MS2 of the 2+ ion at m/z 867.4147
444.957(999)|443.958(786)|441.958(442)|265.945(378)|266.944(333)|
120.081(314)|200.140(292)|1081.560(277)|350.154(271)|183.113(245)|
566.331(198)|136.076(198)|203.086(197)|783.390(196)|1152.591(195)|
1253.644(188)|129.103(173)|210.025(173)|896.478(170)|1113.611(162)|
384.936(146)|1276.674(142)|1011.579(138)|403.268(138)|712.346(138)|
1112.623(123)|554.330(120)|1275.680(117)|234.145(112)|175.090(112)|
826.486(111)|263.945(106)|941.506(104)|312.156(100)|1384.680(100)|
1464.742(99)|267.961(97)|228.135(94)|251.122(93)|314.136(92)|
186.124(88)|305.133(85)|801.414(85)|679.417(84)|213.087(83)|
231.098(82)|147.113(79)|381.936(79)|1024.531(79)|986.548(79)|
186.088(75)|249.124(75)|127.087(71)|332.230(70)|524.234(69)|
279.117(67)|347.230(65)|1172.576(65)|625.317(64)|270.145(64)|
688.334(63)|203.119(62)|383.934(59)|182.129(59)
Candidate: AMFMTAGQLASYDISK
Chance of being right: 0.99
PTMs: none; Elemental formula: C76H120N18O24S2; Precursor neutral mass: 1732.815 Da
Interpreted peaks: imm F at 120.081; y1-H2O at 129.103; imm Y at 136.076; y1 at 147.113; a2 at 175.090; b2 at 203.086; y2 at 234.145; y3 at 347.230; b3 at 350.154; y5 at 625.317; y6 at 712.346; y7 at 783.390; y8 at 896.478; y9 at 1024.531; y10 at 1081.560; y11 at 1152.591; y12 at 1253.644; y13 at 1384.680

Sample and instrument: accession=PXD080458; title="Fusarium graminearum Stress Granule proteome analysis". Taxon: Fusarium graminearum. Sample details: extract: stress granule-enriched fraction. Proteolysis: trypsin. MS used: Q Exactive.